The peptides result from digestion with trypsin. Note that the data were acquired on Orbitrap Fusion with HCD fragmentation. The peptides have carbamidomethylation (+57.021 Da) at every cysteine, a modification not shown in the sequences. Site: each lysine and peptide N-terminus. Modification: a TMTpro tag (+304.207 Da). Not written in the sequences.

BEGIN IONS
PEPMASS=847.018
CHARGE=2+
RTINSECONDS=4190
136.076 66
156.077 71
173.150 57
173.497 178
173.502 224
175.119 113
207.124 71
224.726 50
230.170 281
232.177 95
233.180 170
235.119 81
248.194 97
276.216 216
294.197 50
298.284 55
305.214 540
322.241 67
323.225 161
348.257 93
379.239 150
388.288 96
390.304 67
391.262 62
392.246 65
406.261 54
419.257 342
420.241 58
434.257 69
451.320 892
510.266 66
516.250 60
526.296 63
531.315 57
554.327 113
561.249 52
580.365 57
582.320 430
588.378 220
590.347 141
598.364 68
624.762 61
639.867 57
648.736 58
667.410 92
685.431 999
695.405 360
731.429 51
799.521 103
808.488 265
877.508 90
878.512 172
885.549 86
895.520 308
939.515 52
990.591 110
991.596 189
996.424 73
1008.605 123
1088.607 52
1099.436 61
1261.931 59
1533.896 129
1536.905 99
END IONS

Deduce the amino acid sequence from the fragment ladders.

The neutral mass of the precursor (m/z 847.018, 2+) is 1692.021 Da.

With water plus a proton (19.018) as the starting point, the y ladder from the C-terminus reads:
y1 451.320: +432.302 = K(+304.21)
y2 588.378: +137.058 = H
y3 685.431: +97.053 = P
y5 885.549: +200.118 = possibly L/I + S, or T + V (order not shown)
Difference between MH+ and the last y ion: 807.48 = an unresolved gap

The b ions, taken from the N-terminus, build up from a proton (1.007):
b1 419.257: +418.250 = N with the terminal +304.21
b2 582.320: +163.063 = Y
b3 695.405: +113.085 = L/I
b4 808.488: +113.083 = L/I
b5 895.520: +87.032 = S
b6 1008.605: +113.085 = L/I
Spacing between the final b ion and MH+ minus water: 666.41 = an unresolved gap

The matched peptide reads NYLLSLPHK and has a calculated mass of 1692.022 Da. The mass differences alone cannot distinguish L from I.

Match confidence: 0.99
Labelled peaks:
136.076  imm Y
207.124  PH-CO internal
235.119  PH internal
305.214  intact tag
391.262  a1
419.257  b1
451.320  y1
554.327  a2
582.320  b2
588.378  y2
667.410  a3
685.431  y3
695.405  b3
808.488  b4
877.508  b5-H2O
885.549  y5
895.520  b5
990.591  b6-H2O
1008.605  b6